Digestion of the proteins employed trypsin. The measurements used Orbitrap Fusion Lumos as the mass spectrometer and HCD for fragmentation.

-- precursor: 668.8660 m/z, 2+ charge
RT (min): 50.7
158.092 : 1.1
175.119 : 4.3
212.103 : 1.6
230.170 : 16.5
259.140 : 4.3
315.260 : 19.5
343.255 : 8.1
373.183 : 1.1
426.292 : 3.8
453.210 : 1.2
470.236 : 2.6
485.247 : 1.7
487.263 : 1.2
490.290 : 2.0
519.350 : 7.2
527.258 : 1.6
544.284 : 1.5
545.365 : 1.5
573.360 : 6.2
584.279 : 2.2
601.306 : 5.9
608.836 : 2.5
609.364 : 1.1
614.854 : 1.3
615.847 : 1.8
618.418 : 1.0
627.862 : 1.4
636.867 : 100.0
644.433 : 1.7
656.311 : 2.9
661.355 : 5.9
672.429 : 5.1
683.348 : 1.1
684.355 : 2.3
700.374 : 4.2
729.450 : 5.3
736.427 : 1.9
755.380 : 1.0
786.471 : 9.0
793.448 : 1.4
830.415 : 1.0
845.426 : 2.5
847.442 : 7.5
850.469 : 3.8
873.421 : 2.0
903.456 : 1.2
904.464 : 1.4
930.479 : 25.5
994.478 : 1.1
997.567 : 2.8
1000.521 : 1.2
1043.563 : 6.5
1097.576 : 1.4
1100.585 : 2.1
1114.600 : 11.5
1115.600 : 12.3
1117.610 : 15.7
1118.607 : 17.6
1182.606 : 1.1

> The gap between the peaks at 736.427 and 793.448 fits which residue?
Here the gap is 57.021, a match for glycine (G) with its residue mass of 57.021.

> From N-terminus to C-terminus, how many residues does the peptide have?
10 residues in total.

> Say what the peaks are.
| m/z | ion |
|---|---|
| 175.119 | y1 +R |
| 487.263 | y4 +PNT |
| 544.284 | y5 +G |
| 601.306 | y6 +G |
| 700.374 | y7 +V |
| 847.442 | y8 +F |
| 994.478 | y9 +M(ox) |
| 343.255 | b1 +(tmt)-I |
| 490.290 | b2 +M(ox) |
| 736.427 | b4 +FV |
| 793.448 | b5 +G |
| 850.469 | b6 +G |
| 158.092 | y1-NH3 |
| 259.140 | y2-NH3 |
| 373.183 | y3-NH3 |
| 470.236 | y4-NH3 |
| 527.258 | y5-NH3 |
| 584.279 | y6-NH3 |
| 683.348 | y7-NH3 |
| 830.415 | y8-NH3 |
| 930.479 | y9-CH4SO |
| 426.292 | b2-CH4SO |
| 573.360 | b3-CH4SO |
| 672.429 | b4-CH4SO |
| 729.450 | b5-CH4SO |
| 786.471 | b6-CH4SO |
| 997.567 | b8-CH4SO |
| 1043.563 | b8-H2O |
| 315.260 | a1 |
| 609.364 | a3 |
| 636.867 | parent-CH4SO(2+) |
| 212.103 | int. GGP |
| 230.170 | intact tag |

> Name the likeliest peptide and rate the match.
(tmt)-IM(ox)FVGGPNTR [0.99]

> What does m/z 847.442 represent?
The peak at m/z 847.442 belongs to y8, i.e. the last 8 residues (FVGGPNTR), charge 1+.

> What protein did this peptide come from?
3-hydroxyanthranilate 3,4-dioxygenase (Haao, Q78JT3), residues 34 to 43.